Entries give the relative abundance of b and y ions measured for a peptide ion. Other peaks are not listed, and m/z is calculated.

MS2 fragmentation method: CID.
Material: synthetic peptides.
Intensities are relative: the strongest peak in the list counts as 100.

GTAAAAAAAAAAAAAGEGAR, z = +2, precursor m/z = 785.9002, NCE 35
246.156|3 <y(2)>
303.178|20 <y(3)>
432.220|23 <y(4)>
443.225|2 <b(6)>
458.236|1 <y(11)^2+>
489.242|100 <y(5)>
514.262|5 <b(7)>
560.279|83 <y(6)>
585.299|10 <b(8)>
631.316|89 <y(7)>
656.336|21 <b(9)>
671.347|3 <y(17)^2+>
702.353|83 <y(8)>
706.866|1 <y(18)^2+>
727.373|36 <b(10)>
757.390|7 <y(19)^2+>
773.390|65 <y(9)>
798.410|22 <b(11)>
844.427|43 <y(10)>
869.448|53 <b(12)>
915.464|28 <y(11)>
940.485|66 <b(13)>
986.501|18 <y(12)>
1011.522|61 <b(14)>
1057.538|10 <y(13)>
1082.559|77 <b(15)>
1128.576|4 <y(14)>
1139.580|19 <b(16)>
1199.613|3 <y(15)>
1268.623|22 <b(17)>
1270.650|1 <y(16)>
1325.644|8 <b(18)>
1396.682|12 <b(19)>

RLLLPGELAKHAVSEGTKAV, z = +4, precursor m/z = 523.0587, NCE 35
189.123|7 <y(2)>
297.210|2 <b(5)^2+>
317.218|2 <y(3)>
325.721|1 <b(6)^2+>
346.185|13 <y(7)^2+>
376.212|2 <y(11)^3+>
383.277|13 <b(3)>
390.242|11 <b(7)^2+>
395.719|2 <y(8)^2+>
399.891|1 <y(12)^3+>
410.256|12 <b(11)^3+>
418.266|5 <y(4)>
431.237|4 <y(9)^2+>
433.935|40 <b(12)^3+>
437.586|19 <y(13)^3+>
446.784|13 <b(8)^2+>
466.958|70 <b(13)^3+>
475.287|44 <y(5)>
480.600|10 <y(14)^3+>
482.303|10 <b(9)^2+>
496.361|100 <b(4)>
499.767|8 <y(10)^2+>
531.958|10 <y(16)^3+>
538.982|24 <b(15)^3+>
557.990|6 <b(16)^3+>
563.814|6 <y(11)^2+>
569.653|2 <y(17)^3+>
591.672|7 <b(17)^3+>
593.413|2 <b(5)>
599.333|32 <y(12)^2+>
604.330|14 <y(6)>
607.347|11 <y(18)^3+>
614.880|12 <b(11)^2+>
634.370|43 <b(18)^3+>
645.042|4 <y(19)^3+>
650.435|90 <b(6)>
655.875|35 <y(13)^2+>
658.049|8 <b(19)^3+>
691.362|99 <y(7)>
699.933|76 <b(13)^2+>
720.396|8 <y(14)^2+>
743.449|8 <b(14)^2+>
748.907|25 <y(15)^2+>
779.477|35 <b(7)>
790.430|6 <y(8)>
797.433|14 <y(16)^2+>
807.970|2 <b(15)^2+>
836.481|2 <b(16)^2+>
861.468|1 <y(9)>
887.005|8 <b(17)^2+>
892.561|4 <b(8)>
963.599|2 <b(9)>
998.527|1 <y(10)>

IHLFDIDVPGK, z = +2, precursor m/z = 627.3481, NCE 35
204.134|3 <y(2)>
251.150|53 <b(2)>
258.145|1 <y(5)^2+>
301.187|44 <y(3)>
313.668|2 <b(5)^2+>
364.234|37 <b(3)>
400.255|32 <y(4)>
477.258|1 <b(8)^2+>
502.277|2 <y(9)^2+>
511.303|5 <b(4)>
515.282|8 <y(5)>
554.295|1 <b(10)^2+>
570.806|58 <y(10)^2+>
739.414|7 <b(6)>
743.393|13 <y(7)>
854.441|31 <b(7)>
890.462|53 <y(8)>
953.509|41 <b(8)>
1003.546|100 <y(9)>
1107.583|2 <b(10)>

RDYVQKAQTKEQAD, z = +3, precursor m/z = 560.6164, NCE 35
205.082|7 <y(2)>
267.637|1 <b(4)^2+>
272.135|9 <b(2)>
331.666|3 <b(5)^2+>
333.140|2 <y(3)>
395.714|3 <b(6)^2+>
410.196|2 <y(7)^2+>
431.233|41 <b(7)^2+>
435.199|20 <b(3)>
445.714|4 <y(8)^2+>
462.183|3 <y(4)>
495.262|23 <b(8)^2+>
509.762|31 <y(9)^2+>
534.267|63 <b(4)>
545.786|25 <b(9)^2+>
573.791|1 <y(10)^2+>
590.278|14 <y(5)>
609.833|18 <b(10)^2+>
623.325|3 <y(11)^2+>
662.326|100 <b(5)>
674.354|19 <b(11)^2+>
691.326|43 <y(6)>
704.857|14 <y(12)^2+>
738.384|48 <b(12)^2+>
762.370|5 <y(13)^2+>
773.902|14 <b(13)^2+>
790.421|47 <b(6)>
819.384|27 <y(7)>
861.458|5 <b(7)>
890.421|40 <y(8)>
989.516|2 <b(8)>
1018.516|5 <y(9)>

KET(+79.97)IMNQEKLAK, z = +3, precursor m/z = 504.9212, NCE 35
147.113|5 <y(1)>
166.121|1 <y(3)^2+>
218.150|12 <y(2)>
230.168|4 <y(4)^2+>
258.145|22 <b(2)>
276.625|1 <b(4)^2+>
294.689|3 <y(5)^2+>
331.234|12 <y(3)>
342.145|4 <b(5)^2+>
358.719|7 <y(6)^2+>
399.167|5 <b(6)^2+>
415.740|25 <y(7)^2+>
439.159|13 <b(3)>
459.329|18 <y(4)>
463.196|5 <b(7)^2+>
481.260|39 <y(8)^2+>
527.717|1 <b(8)^2+>
537.802|100 <y(9)^2+>
552.243|9 <b(4)>
588.372|25 <y(5)>
591.765|4 <b(9)^2+>
628.309|4 <y(10)^2+>
648.307|16 <b(10)^2+>
683.283|35 <b(5)>
692.831|23 <y(11)^2+>
716.430|9 <y(6)>
797.326|7 <b(6)>
830.473|8 <y(7)>
925.385|2 <b(7)>
961.514|2 <y(8)>
1054.427|3 <b(8)>

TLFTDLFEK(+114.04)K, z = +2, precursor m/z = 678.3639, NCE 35
215.139|9 <b(2)>
362.207|7 <b(3)>
389.251|18 <y(2)>
447.240|1 <y(6)^2+>
463.255|4 <b(4)>
497.764|2 <y(7)^2+>
518.293|19 <y(3)>
571.298|100 <y(8)^2+>
578.282|8 <b(5)>
627.840|3 <y(9)^2+>
665.362|34 <y(4)>
691.366|4 <b(6)>
778.446|24 <y(5)>
838.435|4 <b(7)>
893.473|30 <y(6)>
967.477|5 <b(8)>
994.520|42 <y(7)>
1141.589|46 <y(8)>
1209.615|7 <b(9)>

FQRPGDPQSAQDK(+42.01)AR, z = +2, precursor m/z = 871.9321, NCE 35
416.262|6 <y(3)>
432.235|3 <b(3)>
701.337|96 <b(6)>
1042.528|100 <y(9)>
1311.629|4 <y(12)>
1327.603|7 <b(12)>

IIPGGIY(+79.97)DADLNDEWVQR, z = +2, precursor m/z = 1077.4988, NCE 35
588.325|1 <y(4)>
717.368|2 <y(5)>
832.395|1 <y(6)>
946.438|3 <y(7)>
964.415|100 <y(16)^2+>
980.449|1 <b(9)>
1020.957|2 <y(17)^2+>
1059.522|12 <y(8)>
1174.549|2 <y(9)>
1208.560|1 <b(11)>
1245.586|2 <y(10)>
1360.613|1 <y(11)>

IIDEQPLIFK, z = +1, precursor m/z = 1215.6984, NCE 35
407.265|14 <y(3)>
471.245|12 <b(4)>
520.349|4 <y(4)>
599.304|21 <b(5)>
617.402|100 <y(5)>
696.356|19 <b(6)>
745.461|8 <y(6)>
809.440|43 <b(7)>
874.503|49 <y(7)>
922.524|43 <b(8)>
989.530|21 <y(8)>
1069.593|19 <b(9)>
1102.614|2 <y(9)>

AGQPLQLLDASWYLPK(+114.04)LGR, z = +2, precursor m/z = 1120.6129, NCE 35
345.224|2 <y(3)>
467.261|2 <b(5)>
587.362|2 <y(4)>
595.320|4 <b(6)>
684.415|100 <y(5)>
708.404|5 <b(7)>
710.373|2 <y(11)^2+>
797.499|37 <y(6)>
821.488|8 <b(8)>
887.486|1 <y(14)^2+>
936.515|8 <b(9)>
944.028|1 <y(15)^2+>
960.562|28 <y(7)>
992.554|26 <y(16)^2+>
1007.552|8 <b(10)>
1056.584|2 <y(17)^2+>
1085.094|2 <y(18)^2+>
1094.584|7 <b(11)>
1146.642|20 <y(8)>
1233.674|24 <y(9)>
1280.663|4 <b(12)>
1304.711|19 <y(10)>
1419.738|27 <y(11)>
1443.727|10 <b(13)>
1532.822|17 <y(12)>
1556.811|22 <b(14)>
1645.906|11 <y(13)>
1773.965|3 <y(14)>
1896.001|2 <b(16)>

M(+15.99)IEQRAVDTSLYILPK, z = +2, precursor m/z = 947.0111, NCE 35
357.250|15 <y(3)>
574.274|15 <b(10)^2+>
610.350|15 <y(11)^2+>
630.816|8 <b(11)^2+>
633.397|8 <y(5)>
674.329|8 <b(5)>
688.401|8 <y(12)^2+>
712.348|38 <b(12)^2+>
746.481|8 <y(6)>
752.430|31 <y(13)^2+>
768.890|15 <b(13)^2+>
816.951|15 <y(14)^2+>
825.432|15 <b(14)^2+>
833.513|23 <y(7)>
844.435|15 <b(7)>
873.958|15 <b(15)^2+>
934.561|92 <y(8)>
959.461|77 <b(8)>
1049.588|8 <y(9)>
1260.625|23 <b(11)>
1423.689|15 <b(12)>
1536.773|38 <b(13)>
1649.857|100 <b(14)>